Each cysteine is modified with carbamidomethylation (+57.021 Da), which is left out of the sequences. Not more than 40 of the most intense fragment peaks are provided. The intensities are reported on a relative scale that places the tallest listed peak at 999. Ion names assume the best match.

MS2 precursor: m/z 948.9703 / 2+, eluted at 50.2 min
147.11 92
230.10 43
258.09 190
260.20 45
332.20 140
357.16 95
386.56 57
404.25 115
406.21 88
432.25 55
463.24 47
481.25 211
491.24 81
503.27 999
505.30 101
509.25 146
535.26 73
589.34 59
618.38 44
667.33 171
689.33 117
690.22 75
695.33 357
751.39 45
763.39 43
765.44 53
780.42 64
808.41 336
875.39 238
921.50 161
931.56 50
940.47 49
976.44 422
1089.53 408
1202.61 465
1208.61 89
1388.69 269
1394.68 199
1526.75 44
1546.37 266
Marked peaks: 147.11 is y1, 406.21 is y3, 503.27 is y4, 689.33 is y6, 875.39 is y8, 976.44 is y9, 1089.53 is y10, 1202.61 is y11, 1388.69 is y12, 763.39 is y13++, 509.25 is b5, 695.33 is b6, 808.41 is b7, 921.50 is b8, 1208.61 is b11, 1394.68 is b13, 491.24 is b5-H2O, 481.25 is a5, 667.33 is a6, 780.42 is a7, 230.10 is internal PC-CO, 258.09 is internal PC, 357.16 is internal PCV
Potential peptides:
1. GINSHWLLTGEGEPCVK (0.99)
Modifications: only the fixed ones; Elemental formula: C83H129N23O26S; Matched intensity: 80%; Precursor neutral mass: 1895.926 Da; Order taken from the database: G1-S4, G10-E11, G12-E13, C15-V16

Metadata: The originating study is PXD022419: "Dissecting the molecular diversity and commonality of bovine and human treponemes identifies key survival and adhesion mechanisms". Recorded for this sample: organism: Treponema phagedenis; material: cell pellet. Enzyme used for proteolysis: trypsin. The instrument in this experiment was Q Exactive.